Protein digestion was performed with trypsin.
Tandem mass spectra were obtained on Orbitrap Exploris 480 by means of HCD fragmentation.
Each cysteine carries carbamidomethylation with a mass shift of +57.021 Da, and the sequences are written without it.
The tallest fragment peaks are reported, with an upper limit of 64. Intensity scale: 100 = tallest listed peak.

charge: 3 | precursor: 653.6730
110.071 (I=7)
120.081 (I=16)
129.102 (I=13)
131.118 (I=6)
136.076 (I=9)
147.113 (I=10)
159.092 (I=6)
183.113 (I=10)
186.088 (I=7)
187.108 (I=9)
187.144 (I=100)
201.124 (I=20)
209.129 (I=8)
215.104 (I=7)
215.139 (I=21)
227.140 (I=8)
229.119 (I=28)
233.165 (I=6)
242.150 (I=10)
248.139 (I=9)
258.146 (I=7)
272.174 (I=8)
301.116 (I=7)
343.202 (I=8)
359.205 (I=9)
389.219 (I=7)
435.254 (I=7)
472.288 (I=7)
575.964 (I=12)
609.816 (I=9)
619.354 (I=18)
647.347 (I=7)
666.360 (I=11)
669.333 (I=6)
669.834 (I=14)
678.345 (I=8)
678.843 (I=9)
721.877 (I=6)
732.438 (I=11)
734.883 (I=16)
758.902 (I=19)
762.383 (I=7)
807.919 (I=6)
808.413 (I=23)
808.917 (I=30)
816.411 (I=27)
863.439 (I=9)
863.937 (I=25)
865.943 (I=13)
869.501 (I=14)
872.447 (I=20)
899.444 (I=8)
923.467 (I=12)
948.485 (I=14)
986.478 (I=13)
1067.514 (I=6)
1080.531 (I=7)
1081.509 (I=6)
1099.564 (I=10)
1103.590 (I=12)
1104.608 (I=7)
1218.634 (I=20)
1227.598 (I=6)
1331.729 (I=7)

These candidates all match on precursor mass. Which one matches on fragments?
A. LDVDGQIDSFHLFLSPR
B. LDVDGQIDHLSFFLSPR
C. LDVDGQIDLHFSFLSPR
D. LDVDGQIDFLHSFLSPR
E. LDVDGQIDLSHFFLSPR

Answer: A
Matches (b and y ions) = 17 for A, 14 for B, 14 for C, 14 for D and 14 for E.

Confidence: 0.99
Peak labels:
272.174,y2
359.205,y3
472.288,y4
619.354,y5
732.438,y6
869.501,y7
435.254,y7 2+
1103.590,y9
1218.634,y10
609.816,y10 2+
1331.729,y11
666.360,y11 2+
758.902,y13 2+
816.411,y14 2+
865.943,y15 2+
923.467,y16 2+
229.119,b2
721.877,y12-NH3 2+
201.124,a2
301.116,internal DGQ
110.071,imm H
120.081,imm F
Probably mixed in: TLQFIQQLSHDLMQQK/3 at m/z 653.34, with y1 147.113, b2 215.139, y6 762.383, y7 899.444, y8 986.478, y9 1099.564